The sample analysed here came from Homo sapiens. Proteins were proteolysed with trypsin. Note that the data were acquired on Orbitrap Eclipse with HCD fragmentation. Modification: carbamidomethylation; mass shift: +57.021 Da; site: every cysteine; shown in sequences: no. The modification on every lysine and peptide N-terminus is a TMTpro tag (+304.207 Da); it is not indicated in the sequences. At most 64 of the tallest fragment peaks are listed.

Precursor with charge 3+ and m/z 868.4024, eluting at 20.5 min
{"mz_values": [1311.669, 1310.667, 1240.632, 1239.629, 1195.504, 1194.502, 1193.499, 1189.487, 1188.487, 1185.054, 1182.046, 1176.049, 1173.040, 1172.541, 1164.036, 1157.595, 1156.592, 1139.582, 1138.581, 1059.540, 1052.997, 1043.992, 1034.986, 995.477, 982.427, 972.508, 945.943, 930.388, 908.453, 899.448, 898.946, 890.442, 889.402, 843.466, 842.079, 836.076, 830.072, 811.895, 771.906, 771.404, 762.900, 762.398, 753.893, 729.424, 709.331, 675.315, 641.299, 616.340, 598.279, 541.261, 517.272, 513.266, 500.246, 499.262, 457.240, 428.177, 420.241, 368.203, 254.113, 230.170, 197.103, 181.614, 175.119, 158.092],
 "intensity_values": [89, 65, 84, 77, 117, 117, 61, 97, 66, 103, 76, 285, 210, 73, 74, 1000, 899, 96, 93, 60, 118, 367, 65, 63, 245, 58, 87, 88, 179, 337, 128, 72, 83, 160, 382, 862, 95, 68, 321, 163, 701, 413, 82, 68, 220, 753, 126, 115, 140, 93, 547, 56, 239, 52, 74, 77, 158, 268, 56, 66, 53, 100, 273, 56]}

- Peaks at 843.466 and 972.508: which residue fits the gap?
  gap=129.042; residue=glutamate (E); residue mass=129.043

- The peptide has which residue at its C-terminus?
  R (arginine).

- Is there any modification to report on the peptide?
  Yes, it is modified: phosphorylation on T11.

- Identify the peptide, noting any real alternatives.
  DSSDSADGRAT(ph)PSENLVPSSAR (confidence 99%)

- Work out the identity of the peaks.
  158.092 = y1-NH3; 175.119 = y1; 420.241 = b1; 428.177 = internal-PSEN; 499.262 = y5-H2O; 500.246 = y5-NH3; 517.272 = y5; 541.261 = internal-PSENL; 598.279 = b9++; 616.340 = y6; 675.315 = b11-H3PO4++; 709.331 = b4; 729.424 = y7; 762.398 = y15-H3PO4++; 762.900 = y15-H3PO4++ isotope; 843.466 = y8; 898.946 = y18-H3PO4++; 972.508 = y9; 982.427 = b7; 1059.540 = y10; 1138.581 = y11-H2O; 1139.582 = y11-H2O isotope; 1156.592 = y11; 1157.595 = y11 isotope; 1239.629 = y12-H3PO4; 1240.632 = y12-H3PO4 isotope; 1310.667 = y13-H3PO4; 1311.669 = y13-H3PO4 isotope

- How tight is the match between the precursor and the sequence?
  The calculated value is m/z 868.4017, and the resulting error is +0.8 ppm.